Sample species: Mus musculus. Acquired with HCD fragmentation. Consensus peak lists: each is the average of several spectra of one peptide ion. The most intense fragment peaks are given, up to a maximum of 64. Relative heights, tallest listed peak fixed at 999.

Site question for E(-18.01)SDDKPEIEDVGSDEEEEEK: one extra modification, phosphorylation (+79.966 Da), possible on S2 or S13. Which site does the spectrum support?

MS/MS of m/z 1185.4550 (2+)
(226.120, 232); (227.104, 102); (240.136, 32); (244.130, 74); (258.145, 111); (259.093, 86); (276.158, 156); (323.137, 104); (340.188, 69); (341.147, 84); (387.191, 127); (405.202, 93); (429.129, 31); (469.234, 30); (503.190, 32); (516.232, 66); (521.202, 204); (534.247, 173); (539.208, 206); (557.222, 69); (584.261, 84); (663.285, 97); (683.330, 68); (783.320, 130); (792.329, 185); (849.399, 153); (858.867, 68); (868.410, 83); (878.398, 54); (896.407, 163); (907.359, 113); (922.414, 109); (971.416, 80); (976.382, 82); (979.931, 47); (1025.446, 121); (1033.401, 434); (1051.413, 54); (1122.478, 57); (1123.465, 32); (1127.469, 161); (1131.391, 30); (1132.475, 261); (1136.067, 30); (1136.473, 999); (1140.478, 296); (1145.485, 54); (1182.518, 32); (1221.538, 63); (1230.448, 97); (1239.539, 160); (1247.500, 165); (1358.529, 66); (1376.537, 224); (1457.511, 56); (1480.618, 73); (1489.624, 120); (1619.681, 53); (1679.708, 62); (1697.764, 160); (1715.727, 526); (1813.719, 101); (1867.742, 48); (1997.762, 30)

Placement on S13 fits b8 at 896.407, b10 at 1140.478 and b11 at 1239.539; placement on S2 does not. Site assignment: S13 (E(-18.01)SDDKPEIEDVGS(+79.97)DEEEEEK).

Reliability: 99%
Fragment ions:
  227.104 internal PE
  244.130 internal DK
  258.145 y2-H2O
  259.093 internal EE
  276.158 y2
  340.188 internal PEI
  387.191 y3-H2O
  405.202 y3
  429.129 b4
  469.234 internal PEIE
  516.232 y4-H2O
  534.247 y4
  539.208 b5-H2O
  557.222 b5
  584.261 internal PEIED
  663.285 y5
  683.330 internal PEIEDV
  783.320 b7
  792.329 y6
  868.410 a8
  878.398 b8-H2O
  896.407 b8
  907.359 y7
  922.414 y16-H3PO4++
  971.416 y16++
  976.382 y8-H3PO4
  979.931 y17-H3PO4++
  1025.446 b9
  1033.401 y9-H3PO4
  1122.478 b10-H2O
  1123.465 b10-NH3
  1131.391 y9
  1132.475 y10-H3PO4
  1136.473 p-H3PO4++
  1140.478 b10
  1221.538 b11-H2O
  1230.448 y10
  1239.539 b11
  1247.500 y11-H3PO4
  1376.537 y12-H3PO4
  1457.511 y12-NH3
  1480.618 b14-H3PO4
  1489.624 y13-H3PO4
  1715.727 y15-H3PO4
  1813.719 y15
  1867.742 b17-H3PO4